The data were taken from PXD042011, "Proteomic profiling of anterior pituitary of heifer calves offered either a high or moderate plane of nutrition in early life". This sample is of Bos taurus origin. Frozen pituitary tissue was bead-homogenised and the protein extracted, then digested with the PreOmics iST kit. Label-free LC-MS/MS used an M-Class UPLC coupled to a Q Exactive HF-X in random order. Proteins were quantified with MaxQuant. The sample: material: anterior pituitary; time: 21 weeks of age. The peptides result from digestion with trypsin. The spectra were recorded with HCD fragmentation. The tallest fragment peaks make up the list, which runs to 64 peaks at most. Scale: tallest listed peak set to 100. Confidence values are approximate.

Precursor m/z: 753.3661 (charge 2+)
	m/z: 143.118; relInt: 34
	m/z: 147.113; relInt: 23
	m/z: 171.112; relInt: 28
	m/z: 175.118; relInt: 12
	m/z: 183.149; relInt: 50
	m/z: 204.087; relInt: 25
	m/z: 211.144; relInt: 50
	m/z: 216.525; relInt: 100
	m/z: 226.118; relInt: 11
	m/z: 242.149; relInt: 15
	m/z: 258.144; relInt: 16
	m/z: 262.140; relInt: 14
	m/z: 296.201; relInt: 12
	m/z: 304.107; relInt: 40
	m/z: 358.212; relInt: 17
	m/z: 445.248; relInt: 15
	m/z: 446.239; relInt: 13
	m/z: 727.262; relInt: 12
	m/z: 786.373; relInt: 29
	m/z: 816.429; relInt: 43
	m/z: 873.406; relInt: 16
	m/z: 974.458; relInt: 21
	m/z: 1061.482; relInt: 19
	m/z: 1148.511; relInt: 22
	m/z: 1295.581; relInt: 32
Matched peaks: 175.118 = y1 | 446.239 = y4 | 786.373 = y7 | 873.406 = y8 | 974.458 = y9 | 1061.482 = y10 | 1148.511 = y11 | 1295.581 = y12 | 211.144 = b2 | 358.212 = b3 | 445.248 = b4 | 183.149 = a2 | 226.118 = internal PQ
Assignment: PLFSSTSPQDSSPR (secure, 99%)
Monoisotopic mass: 1504.7158 Da
Explained intensity: 46%
Cleavages seen: 8 of 13
Observed mass: 1504.718 Da